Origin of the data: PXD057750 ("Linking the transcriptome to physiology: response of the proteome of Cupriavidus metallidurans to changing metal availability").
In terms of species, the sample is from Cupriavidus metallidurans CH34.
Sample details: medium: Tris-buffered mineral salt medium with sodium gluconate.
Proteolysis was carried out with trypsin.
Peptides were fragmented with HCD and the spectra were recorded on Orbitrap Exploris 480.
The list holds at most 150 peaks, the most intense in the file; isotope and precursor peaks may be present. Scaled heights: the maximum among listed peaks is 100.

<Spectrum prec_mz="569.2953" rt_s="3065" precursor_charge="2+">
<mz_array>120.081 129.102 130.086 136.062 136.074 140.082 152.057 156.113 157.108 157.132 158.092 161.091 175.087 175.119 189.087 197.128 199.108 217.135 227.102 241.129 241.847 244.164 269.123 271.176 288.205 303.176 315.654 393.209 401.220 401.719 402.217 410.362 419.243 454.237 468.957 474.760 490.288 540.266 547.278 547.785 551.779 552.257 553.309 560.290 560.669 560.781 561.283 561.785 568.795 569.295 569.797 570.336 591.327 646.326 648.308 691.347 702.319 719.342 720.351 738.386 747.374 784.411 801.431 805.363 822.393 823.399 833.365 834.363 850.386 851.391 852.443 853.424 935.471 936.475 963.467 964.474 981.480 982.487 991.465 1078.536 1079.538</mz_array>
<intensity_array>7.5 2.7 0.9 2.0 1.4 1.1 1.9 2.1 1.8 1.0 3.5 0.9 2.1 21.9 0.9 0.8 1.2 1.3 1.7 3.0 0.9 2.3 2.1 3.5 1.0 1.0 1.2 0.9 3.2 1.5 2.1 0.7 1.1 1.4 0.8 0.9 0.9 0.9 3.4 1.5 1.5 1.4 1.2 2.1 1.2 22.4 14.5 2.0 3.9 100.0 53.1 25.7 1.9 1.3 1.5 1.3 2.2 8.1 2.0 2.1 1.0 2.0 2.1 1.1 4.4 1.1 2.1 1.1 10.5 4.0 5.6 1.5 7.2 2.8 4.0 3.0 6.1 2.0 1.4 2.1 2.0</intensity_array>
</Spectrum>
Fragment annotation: y(1) (175.119) | y(2) (288.205) | y(3) (419.243) | y(4) (490.288) | y(5) (591.327) | y(6) (738.386) | y(7) (852.443) | y(8) (981.480) | b(5) (648.308) | b(6) (719.342) | b(7) (850.386) | b(8) (963.467) | y(1)-H2O (157.108) | y(1)-NH3 (158.092) | y(2)-NH3 (271.176) | y(3)-NH3 (402.217) | b(2)-NH3 (269.123) | b(5)-H2O 2+ (315.654) | b(6)-NH3 (702.319) | b(7)-NH3 (833.365) | a(6) (691.347) | a(7) (822.393) | a(8) (935.471) | parent-H2O 2+ (560.290) | parent-NH3 2+ (560.781) | parent 2+ (569.295) | imm F (120.081) | parent-NH3 2+ isotope (561.283) | parent-NH3 2+ 2nd isotope (561.785) | parent 2+ isotope (569.797) | b(6) isotope (720.351) | a(7) isotope (823.399) | b(7)-NH3 isotope (834.363) | b(7) isotope (851.391) | a(8) isotope (936.475) | b(8) isotope (964.474) | y(8) isotope (982.487)
Top hit: RENFTAMLR [very strong, 99%]
Modifications: none | Precursor error: -0.0 ppm | Intensity explained: 77% | Backbone bonds with an ion: 8 of 8 | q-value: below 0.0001 | Residues the ladder does not order: none